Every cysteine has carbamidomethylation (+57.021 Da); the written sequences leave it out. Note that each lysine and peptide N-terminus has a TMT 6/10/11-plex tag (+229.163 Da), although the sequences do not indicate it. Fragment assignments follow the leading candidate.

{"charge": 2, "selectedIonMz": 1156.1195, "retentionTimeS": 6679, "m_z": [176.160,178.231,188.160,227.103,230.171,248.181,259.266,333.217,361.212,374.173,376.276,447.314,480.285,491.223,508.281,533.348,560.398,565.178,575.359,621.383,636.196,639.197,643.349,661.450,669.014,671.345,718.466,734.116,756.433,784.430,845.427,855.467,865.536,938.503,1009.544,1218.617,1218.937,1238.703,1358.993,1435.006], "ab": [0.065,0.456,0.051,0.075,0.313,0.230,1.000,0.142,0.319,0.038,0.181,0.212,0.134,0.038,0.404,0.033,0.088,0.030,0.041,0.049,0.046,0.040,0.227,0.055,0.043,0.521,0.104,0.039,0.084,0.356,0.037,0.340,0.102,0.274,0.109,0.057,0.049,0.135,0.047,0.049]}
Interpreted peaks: y1 +K at 376.276, y2 +A at 447.314, y3 +I at 560.398, y4 +T at 661.450, y5 +G at 718.466, y6 +F at 865.536, y9 +PEF at 1238.703, b1 +M at 361.212, b2 +F at 508.281, b3 +Y at 671.345, b4 +L at 784.430, b5 +A at 855.467, b6-CH4SO at 938.503, b7-CH4SO at 1009.544, a1 at 333.217, a2 at 480.285, a3 at 643.349, a4 at 756.433, internal PE at 227.103, internal PEF at 374.173, tag ion at 230.171
ID: MFYLAM[Oxidation]APEFFGTIAK
ID confidence: 99%
Next best: none
Modifications: oxidation on M6
Formula: C105[13C]8H169N19[15N]2O26S2
Precursor error: +2.0 ppm
Backbone bonds with an ion: 12 of 15
From protein: Glucose-6-phosphate 1-dehydrogenase (zwf, P54547)
Location: 114-129
Protein's organism: Bacillus subtilis
Observed mass: 2310.224 Da

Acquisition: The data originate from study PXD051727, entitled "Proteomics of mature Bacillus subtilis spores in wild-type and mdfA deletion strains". In terms of species, the sample is from Bacillus subtilis PY79. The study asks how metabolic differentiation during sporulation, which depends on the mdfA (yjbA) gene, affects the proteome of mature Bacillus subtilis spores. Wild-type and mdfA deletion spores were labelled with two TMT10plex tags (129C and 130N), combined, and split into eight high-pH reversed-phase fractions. Sample details: strain: PY79; material: mature spores; extract: high pH reversed-phase peptide fraction; fraction: 8. For digestion, trypsin was used. Data acquired on Orbitrap Fusion.